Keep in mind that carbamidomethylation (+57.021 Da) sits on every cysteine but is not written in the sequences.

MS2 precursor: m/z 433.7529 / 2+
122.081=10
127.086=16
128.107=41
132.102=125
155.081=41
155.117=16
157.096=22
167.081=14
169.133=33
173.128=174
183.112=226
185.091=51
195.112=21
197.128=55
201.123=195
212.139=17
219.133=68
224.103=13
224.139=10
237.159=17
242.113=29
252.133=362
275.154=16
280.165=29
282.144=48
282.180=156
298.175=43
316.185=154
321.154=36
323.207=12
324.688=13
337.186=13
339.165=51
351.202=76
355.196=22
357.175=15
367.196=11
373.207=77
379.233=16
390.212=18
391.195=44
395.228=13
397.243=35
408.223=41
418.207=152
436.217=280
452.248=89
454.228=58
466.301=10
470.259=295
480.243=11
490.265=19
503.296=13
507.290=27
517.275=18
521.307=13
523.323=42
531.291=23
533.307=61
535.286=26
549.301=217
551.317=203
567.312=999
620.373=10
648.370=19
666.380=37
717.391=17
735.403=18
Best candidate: VTVPPGPSL (confidence 0.99)
Molecular formula: C40H67N9O12 | Mass error: +0.4 ppm | Intensity explained: 85% | Bonds covered: 7 of 8 | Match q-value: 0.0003 | Observed mass: 865.491 Da | Residues the ladder does not order: V1-T2
Interpreted peaks:
132.102,y1
219.133,y2
316.185,y3
373.207,y4
470.259,y5
567.312,y6
666.380,y7
201.123,b2
397.243,b4
551.317,b6
648.370,b7
735.403,b8
298.175,y3-18
355.196,y4-18
452.248,y5-18
549.301,y6-18
183.112,b2-18
282.180,b3-18
379.233,b4-18
533.307,b6-18
717.391,b8-18
173.128,a2
523.323,a6
620.373,a7
127.086,int(PG-28)
155.081,int(PG)
157.096,int(PS-28)
167.081,int(PS-18)
169.133,int(VP-28)
185.091,int(PS)
195.112,int(PP)
197.128,int(VP)
224.103,int(GPS-18)
242.113,int(GPS)
252.133,int(PPG)
339.165,int(PGPS)
351.202,int(VPPG)
395.228,int(TVPP)
436.217,int(PPGPS)

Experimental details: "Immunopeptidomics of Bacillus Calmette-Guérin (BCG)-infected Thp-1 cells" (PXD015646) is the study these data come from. Recorded for this sample: organism: Homo sapiens infected with Mycobacterium bovis BCG; strain: THP-1; material: macrophage-like cells (PMA-differentiated); treatment: infection with BCG-GFP; extract: HLA class I-bound peptides (W6/32 immunoprecipitation); fraction: pooled odd HPLC fractions. Measurement was carried out with no protease digestion. Acquisition instrument: Orbitrap Fusion Lumos.